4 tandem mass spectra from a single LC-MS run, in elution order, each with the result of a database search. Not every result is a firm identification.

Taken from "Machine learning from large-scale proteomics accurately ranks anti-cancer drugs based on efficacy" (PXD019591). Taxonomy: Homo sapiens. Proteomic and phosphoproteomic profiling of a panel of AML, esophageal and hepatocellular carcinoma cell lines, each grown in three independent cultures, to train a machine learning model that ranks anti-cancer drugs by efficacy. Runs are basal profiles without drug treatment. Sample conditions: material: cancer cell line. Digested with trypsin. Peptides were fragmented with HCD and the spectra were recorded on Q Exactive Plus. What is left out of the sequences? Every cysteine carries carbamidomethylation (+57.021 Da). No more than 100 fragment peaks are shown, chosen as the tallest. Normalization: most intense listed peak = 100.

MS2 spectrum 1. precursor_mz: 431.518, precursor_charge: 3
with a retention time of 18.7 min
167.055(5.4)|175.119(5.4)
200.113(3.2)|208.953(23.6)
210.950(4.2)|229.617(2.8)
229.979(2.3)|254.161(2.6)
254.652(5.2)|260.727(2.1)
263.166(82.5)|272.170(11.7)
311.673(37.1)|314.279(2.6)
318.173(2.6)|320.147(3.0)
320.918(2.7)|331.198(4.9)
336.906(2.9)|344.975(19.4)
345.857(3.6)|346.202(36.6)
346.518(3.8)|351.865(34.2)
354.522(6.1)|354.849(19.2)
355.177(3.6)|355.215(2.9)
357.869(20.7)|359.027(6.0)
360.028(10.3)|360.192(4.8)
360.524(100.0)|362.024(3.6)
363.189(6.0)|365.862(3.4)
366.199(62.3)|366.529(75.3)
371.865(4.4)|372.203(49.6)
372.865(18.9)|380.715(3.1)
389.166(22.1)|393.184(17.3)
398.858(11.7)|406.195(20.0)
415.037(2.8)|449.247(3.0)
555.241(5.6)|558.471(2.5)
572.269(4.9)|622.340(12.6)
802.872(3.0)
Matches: no peptide assigned

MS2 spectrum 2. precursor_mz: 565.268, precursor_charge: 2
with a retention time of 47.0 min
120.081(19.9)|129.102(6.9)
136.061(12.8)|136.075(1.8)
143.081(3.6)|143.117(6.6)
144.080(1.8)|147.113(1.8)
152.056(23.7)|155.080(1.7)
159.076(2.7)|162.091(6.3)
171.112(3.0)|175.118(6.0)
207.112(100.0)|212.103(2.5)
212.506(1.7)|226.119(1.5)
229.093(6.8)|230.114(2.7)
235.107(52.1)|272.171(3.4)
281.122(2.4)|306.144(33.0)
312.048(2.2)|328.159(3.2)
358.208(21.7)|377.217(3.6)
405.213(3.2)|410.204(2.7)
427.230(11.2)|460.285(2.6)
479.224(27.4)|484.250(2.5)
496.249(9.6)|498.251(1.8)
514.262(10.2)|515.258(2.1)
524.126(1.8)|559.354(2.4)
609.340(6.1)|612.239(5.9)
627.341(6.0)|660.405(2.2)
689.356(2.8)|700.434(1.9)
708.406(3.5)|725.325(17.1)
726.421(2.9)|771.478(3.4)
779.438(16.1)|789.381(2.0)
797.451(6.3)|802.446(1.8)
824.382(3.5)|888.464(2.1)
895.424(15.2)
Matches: no peptide assigned

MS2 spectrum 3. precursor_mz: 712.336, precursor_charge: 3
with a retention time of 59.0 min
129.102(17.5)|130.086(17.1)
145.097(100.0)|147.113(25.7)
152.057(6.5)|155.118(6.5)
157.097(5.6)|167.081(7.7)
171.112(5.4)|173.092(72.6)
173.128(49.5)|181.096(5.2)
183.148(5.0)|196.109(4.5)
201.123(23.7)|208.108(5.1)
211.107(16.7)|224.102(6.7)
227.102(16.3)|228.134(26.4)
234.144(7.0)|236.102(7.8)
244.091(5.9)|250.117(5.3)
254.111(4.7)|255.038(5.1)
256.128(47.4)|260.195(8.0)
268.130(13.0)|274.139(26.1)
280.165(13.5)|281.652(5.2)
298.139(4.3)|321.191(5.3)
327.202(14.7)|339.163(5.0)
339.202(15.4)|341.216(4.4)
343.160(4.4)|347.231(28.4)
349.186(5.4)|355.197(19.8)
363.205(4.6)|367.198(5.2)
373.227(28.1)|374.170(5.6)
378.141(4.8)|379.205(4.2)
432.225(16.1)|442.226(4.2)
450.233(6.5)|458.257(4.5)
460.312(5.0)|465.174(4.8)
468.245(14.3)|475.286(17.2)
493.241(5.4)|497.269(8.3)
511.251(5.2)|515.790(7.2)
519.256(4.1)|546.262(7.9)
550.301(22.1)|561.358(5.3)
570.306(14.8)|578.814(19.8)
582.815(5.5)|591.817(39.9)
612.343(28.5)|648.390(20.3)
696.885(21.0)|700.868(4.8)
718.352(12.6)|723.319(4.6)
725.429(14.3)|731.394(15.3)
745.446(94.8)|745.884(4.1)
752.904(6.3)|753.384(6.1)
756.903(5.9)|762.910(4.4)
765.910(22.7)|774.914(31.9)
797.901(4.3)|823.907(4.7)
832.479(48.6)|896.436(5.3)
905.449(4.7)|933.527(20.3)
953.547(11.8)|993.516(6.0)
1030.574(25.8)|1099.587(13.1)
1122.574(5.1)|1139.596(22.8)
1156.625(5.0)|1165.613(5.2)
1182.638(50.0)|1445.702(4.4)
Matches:
- TATVSS[Phospho]PLTS[Phospho]PTSPSTLSLK: 0.50
- TATVSSPLT[Phospho]S[Phospho]PTSPSTLSLK: 0.30
- TATVS[Phospho]SPLTS[Phospho]PTSPSTLSLK: 0.15
Explained peaks under the best match:
129.102: y1-H2O
130.086: y1-NH3
145.097: a2
147.113: y1
173.092: b2
173.128: internal TV-CO
201.123: internal TV
255.038: internal SS[Phospho]
256.128: b3-H2O
260.195: y2
274.139: b3
347.231: y3
355.197: b4-H2O
373.227: y7^2
378.141: internal S[Phospho]PL
442.226: b5-H2O
458.257: y9-H2O^2
460.312: y4
465.174: internal SS[Phospho]PL
515.790: y10^2
550.301: y11-H3PO4^2
561.358: y5
648.390: y6
745.446: y7
745.884: y14-H2O^2
832.479: y8
933.527: y9
1030.574: y10
1099.587: y11-H3PO4

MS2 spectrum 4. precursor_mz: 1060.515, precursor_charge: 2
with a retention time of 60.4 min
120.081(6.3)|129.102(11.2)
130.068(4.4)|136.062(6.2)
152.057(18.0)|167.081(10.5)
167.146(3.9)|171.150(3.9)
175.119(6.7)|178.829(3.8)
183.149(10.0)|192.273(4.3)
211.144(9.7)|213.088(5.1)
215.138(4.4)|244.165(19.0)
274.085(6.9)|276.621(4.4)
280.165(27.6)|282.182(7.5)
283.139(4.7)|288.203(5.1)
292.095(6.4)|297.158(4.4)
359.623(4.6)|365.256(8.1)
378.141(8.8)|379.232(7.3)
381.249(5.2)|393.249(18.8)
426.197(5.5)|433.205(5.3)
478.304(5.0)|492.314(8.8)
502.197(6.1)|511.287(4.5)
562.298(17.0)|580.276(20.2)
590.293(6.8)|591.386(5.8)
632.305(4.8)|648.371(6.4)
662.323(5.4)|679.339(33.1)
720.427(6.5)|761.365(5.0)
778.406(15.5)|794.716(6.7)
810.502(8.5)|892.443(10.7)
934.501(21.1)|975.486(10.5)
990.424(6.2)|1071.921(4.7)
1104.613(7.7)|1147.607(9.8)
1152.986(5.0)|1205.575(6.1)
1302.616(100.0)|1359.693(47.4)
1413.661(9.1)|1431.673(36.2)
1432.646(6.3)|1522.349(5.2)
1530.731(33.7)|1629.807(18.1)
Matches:
- LPS[Phospho]IVVEPTEGEVESGELR: 0.99
Molecular formula: C88H147N22O36P
Monoisotopic mass: 2119.0086 Da
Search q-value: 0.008
Explained peaks:
175.119: y1
183.149: a2
211.144: b2
280.165: b3-H3PO4
288.203: y2
378.141: b3
393.249: b4-H3PO4
492.314: b5-H3PO4
562.298: a5
590.293: b5
591.386: b6-H3PO4
720.427: b7-H3PO4
975.486: y9
1104.613: b11-H3PO4
1205.575: y11
1302.616: y12
1413.661: y13-H2O
1431.673: y13
1530.731: y14
1629.807: y15